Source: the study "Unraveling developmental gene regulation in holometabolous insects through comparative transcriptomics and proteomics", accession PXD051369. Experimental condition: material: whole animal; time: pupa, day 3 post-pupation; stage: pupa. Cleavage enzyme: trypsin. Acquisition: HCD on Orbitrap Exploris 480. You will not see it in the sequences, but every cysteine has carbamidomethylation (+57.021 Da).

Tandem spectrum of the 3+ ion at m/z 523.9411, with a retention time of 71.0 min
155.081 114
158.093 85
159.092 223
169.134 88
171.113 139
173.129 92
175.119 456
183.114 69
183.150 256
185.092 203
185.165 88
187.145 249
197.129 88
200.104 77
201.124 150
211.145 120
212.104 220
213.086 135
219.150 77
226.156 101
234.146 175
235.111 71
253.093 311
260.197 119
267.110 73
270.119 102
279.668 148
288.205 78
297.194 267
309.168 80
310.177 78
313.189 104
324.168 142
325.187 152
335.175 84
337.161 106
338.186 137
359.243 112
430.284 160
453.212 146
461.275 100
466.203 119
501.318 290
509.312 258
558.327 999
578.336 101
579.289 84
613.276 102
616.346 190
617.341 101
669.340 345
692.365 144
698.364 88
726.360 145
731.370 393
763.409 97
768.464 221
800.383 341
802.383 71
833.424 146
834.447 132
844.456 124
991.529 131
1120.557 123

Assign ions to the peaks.
175.12: y1 +R, 288.21: y2 +L, 359.24: y3 +A, 430.28: y4 +A, 501.32: y5 +A, 616.35: y6 +D, 731.37: y7 +N(+0.98), 844.46: y8 +L, 991.53: y9 +F, 1120.56: y10 +E, 171.11: b2 +IG, 313.19: b4 +AA, 579.29: b6 +HE, 726.36: b7 +F, 158.09: y1-NH3, 698.36: a7, 200.10: internal-GAA, 337.16: internal-GAAH

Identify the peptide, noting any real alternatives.
IGAAHEFLN(+0.98)DAAALR
ID confidence: very high, 99%
Runners-up: none close